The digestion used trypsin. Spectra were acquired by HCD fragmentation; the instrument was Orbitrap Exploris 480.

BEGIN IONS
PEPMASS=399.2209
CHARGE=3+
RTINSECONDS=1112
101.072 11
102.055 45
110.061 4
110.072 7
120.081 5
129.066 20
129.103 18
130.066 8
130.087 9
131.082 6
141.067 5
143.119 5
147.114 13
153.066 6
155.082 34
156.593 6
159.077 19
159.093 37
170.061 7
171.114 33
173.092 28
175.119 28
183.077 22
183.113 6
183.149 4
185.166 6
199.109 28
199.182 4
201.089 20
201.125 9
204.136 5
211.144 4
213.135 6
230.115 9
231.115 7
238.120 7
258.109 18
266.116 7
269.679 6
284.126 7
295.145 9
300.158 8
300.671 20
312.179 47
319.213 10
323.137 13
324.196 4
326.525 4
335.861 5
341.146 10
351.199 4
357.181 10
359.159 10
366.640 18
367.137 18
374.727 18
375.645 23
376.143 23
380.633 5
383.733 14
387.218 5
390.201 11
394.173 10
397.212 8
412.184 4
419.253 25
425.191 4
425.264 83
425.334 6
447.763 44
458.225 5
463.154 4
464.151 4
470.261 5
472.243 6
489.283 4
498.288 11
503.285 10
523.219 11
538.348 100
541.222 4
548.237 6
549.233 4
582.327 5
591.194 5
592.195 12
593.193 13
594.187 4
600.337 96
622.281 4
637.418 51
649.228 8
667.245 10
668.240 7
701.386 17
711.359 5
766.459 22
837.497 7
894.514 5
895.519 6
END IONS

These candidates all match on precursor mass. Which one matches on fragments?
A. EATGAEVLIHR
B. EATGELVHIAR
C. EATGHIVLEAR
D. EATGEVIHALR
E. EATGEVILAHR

It is A, EATGAEVLIHR.

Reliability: 99%
Matched peaks: 101.072 is internal GA-CO, 102.055 is a1, 110.072 is imm. H, 129.066 is internal GA, 131.082 is internal TG-CO, 141.067 is internal TG-H2O, 156.593 is y2^2+, 159.077 is internal TG, 173.092 is a2, 175.119 is y1, 183.077 is b2-H2O, 201.089 is b2, 213.135 is y3^2+, 230.115 is internal ATG, 258.109 is internal GAE, 269.679 is y4^2+, 284.126 is b3-H2O, 300.158 is internal AEV, 312.179 is y2, 319.213 is y5^2+, 341.146 is b4-H2O, 357.181 is internal GAEV, 359.159 is b4, 374.727 is y6-H2O^2+, 383.733 is y6^2+, 412.184 is b5-H2O, 419.253 is y7^2+, 425.264 is y3, 447.763 is y8^2+, 489.283 is y9-H2O^2+, 498.288 is y9^2+, 538.348 is y4, 541.222 is b6-H2O, 637.418 is y5, 766.459 is y6, 837.497 is y7, 894.514 is y8, 895.519 is y8 M+1